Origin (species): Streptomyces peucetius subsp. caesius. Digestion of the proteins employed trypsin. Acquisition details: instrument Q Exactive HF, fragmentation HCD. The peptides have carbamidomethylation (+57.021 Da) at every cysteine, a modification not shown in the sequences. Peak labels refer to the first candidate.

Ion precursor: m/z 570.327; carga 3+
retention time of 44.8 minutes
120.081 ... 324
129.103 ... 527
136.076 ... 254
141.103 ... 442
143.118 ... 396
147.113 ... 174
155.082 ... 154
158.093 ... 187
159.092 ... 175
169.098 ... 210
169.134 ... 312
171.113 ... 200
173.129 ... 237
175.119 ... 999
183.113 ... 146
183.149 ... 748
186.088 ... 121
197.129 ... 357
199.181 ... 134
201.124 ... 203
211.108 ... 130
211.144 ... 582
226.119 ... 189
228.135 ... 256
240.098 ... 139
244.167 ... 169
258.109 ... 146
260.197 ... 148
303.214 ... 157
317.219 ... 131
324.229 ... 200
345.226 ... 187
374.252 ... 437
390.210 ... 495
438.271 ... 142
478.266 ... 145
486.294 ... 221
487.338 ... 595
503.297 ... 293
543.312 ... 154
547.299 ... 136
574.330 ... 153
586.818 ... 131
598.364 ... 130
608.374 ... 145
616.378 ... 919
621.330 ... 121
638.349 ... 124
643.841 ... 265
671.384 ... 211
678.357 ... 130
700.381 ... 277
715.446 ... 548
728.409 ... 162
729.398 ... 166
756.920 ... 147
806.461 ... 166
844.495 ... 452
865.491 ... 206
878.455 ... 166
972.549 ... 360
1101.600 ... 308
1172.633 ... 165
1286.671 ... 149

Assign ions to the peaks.
y1-NH3: 158.093
a2: 169.134
y1: 175.119
int PL-CO: 183.149
int NA: 186.088
b2: 197.129
int PL: 211.144
int LN: 228.135
int EQ-H2O: 240.098
int EQ: 258.109
y2: 303.214
int PLL: 324.229
y3: 374.252
int PLLN: 438.271
y8-NH3++: 478.266
y4: 487.338
y10++: 586.818
y5-H2O: 598.364
b6: 608.374
y5: 616.378
int PLLNAE: 638.349
y11++: 643.841
y12++: 700.381
y6: 715.446
y13++: 756.920
y7: 844.495
y8: 972.549
y9: 1101.600
y10: 1172.633
y11: 1286.671

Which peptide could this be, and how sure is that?
VPLLNAEQEVELAKR
ID confidence: almost certain
Other contenders: none
Another precursor seems to contribute: AVIAIHSTALGPALGGTR/3 at m/z 569.00, with b2 171.113, y4 390.210, y5 503.297, y6 574.330, y7 671.384, y8 728.409